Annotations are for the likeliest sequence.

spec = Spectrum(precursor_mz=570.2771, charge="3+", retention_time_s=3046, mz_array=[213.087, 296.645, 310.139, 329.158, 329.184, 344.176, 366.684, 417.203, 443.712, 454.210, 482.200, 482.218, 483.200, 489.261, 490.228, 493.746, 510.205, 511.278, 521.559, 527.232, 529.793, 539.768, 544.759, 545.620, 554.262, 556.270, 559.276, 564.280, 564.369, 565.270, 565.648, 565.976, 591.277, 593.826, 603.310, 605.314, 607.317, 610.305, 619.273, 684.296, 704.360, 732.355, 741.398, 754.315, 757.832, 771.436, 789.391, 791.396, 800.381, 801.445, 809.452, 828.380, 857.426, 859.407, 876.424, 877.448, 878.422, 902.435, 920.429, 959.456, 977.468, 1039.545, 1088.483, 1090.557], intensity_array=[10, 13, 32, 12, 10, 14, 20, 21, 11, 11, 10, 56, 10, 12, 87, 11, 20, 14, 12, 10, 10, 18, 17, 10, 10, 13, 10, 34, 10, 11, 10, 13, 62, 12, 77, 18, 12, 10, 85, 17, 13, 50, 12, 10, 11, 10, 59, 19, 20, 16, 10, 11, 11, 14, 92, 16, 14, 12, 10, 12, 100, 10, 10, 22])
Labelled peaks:
490.228: y4
603.310: y5
789.391: y6
876.424: y7
977.468: y8
1090.557: y9
482.218: b4
619.273: b5
310.139: b5++
732.355: b6
366.684: b6++
417.203: b7++
920.429: b8
610.305: b10++
859.407: y7-NH3
959.456: y8-H2O
605.314: y10-H2O++
902.435: b8-H2O
544.759: b9-H2O++
591.277: a5
704.360: a6
564.280: prec-H2O+++
ID: HT(-h2o)FNHLTSWLEDAR
Reliability: more likely than not
Next best: none close
Neutral mass: 1707.809 Da

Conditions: The origin of the sample is Adineta vaga. Cleaved with trypsin. These spectra were measured on timsTOF Pro.